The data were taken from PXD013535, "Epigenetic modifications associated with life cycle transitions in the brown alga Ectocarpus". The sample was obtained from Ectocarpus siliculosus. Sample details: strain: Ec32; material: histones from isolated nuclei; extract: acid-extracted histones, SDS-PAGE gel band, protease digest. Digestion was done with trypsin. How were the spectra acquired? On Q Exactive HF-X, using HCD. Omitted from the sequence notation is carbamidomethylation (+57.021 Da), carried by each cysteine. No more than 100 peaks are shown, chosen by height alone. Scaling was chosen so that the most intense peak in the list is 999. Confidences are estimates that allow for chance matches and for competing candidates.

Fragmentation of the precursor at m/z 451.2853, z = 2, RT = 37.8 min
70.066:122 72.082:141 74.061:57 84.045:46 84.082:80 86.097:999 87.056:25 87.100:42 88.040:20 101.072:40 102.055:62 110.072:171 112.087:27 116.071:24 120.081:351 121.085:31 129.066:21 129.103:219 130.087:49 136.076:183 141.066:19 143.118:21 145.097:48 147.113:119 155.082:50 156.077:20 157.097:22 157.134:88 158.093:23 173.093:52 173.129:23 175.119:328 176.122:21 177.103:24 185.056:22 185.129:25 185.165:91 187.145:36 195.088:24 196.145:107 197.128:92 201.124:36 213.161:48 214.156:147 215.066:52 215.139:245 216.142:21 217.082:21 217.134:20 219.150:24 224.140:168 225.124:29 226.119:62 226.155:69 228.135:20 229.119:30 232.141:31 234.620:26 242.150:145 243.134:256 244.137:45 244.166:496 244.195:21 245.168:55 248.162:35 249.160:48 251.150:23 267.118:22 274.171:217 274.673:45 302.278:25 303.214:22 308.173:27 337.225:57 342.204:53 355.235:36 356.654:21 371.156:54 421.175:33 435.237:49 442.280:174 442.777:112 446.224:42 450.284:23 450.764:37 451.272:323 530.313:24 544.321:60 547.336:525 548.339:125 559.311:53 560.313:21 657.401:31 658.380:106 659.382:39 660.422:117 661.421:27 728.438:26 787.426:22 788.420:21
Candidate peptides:
1. QLIPFKR, moderate, 75%
Interpreted peaks:
mz,ion
70.066,imm(P)
84.045,imm(Q-NH3)
84.082,imm(K-NH3)
86.097,imm(L/I)
87.100,imm(L/I) iso1
101.072,a1
112.087,imm(R-NH3)
120.081,imm(F)
121.085,imm(F) iso1
158.093,y1-NH3
175.119,y1
176.122,y1 iso1
214.156,a2
224.140,b2-H2O
225.124,b2-NH3
242.150,b2
274.171,y4++
274.673,y4++ iso1
303.214,y2
337.225,b3-H2O
355.235,b3
442.280,precursor-H2O++
530.313,y4-NH3
547.336,y4
548.339,y4 iso1
660.422,y5
661.421,y5 iso1
Probably co-isolated: LEVISDPK, 2+, precursor 450.76. Ions: y1 147.113, b2 243.134, y2 244.166, b3 342.204, y4 446.224, y5 559.311, y6 658.380, y7 787.426